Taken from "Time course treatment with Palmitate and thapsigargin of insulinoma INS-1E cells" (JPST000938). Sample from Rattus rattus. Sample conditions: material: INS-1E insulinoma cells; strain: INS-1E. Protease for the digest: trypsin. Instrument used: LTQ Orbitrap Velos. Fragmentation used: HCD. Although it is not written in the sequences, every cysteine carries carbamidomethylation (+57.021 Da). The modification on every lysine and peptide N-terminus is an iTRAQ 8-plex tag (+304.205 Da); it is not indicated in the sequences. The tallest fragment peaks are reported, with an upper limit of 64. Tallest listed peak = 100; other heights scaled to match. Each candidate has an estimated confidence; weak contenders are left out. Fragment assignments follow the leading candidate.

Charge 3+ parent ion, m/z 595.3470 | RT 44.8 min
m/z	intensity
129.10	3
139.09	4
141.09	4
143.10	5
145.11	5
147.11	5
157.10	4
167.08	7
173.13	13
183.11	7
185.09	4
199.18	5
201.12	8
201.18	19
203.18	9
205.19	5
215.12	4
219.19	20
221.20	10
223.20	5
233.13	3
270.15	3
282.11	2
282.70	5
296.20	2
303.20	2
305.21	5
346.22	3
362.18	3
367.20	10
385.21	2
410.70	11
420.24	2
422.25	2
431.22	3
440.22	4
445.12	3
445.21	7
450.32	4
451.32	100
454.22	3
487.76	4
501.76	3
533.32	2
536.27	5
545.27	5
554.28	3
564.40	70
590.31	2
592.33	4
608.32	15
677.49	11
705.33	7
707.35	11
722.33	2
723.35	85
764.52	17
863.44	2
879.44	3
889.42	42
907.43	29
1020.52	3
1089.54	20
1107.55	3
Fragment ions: 282.70 -> y2^2; 305.21 -> whole tag; 451.32 -> y1; 564.40 -> y2; 677.49 -> y3; 1089.54 -> b6-18; 1107.55 -> b6
Candidate: MEEWINIIK
ID confidence: 0.65
Next best: TDGGTGQVSILK (prob. 0.05); something else (prob. 0.30)